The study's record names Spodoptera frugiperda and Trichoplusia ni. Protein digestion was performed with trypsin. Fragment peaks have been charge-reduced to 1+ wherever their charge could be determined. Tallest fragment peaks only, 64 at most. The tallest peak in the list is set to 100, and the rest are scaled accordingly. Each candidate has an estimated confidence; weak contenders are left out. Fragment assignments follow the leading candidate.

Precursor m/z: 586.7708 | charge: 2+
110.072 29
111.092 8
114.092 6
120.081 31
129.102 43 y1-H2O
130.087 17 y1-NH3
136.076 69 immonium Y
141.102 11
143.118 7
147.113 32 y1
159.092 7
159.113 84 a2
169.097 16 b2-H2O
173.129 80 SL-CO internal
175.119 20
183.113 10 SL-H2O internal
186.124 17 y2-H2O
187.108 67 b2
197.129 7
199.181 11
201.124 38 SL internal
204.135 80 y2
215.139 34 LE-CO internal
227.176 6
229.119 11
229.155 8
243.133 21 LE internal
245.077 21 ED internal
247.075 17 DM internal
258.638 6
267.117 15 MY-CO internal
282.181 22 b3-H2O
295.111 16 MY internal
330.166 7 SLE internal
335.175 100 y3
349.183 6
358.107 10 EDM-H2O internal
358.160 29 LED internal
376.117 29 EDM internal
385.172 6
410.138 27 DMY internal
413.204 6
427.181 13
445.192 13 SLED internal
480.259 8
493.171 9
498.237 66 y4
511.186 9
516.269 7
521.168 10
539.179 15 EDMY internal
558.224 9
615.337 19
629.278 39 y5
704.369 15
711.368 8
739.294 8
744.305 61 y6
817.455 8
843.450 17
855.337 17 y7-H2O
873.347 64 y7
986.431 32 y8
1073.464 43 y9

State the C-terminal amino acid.
Residue: lysine (K).

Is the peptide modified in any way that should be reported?
No reportable modification.

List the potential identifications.
1. VSLEDMYMGK (99%)

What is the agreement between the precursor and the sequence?
Using the theoretical m/z of 586.7699, one obtains an error of +1.5 ppm.

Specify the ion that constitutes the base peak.
The signal at m/z 335.175 is annotated y3: the last 3 residues (MGK), charge 1+.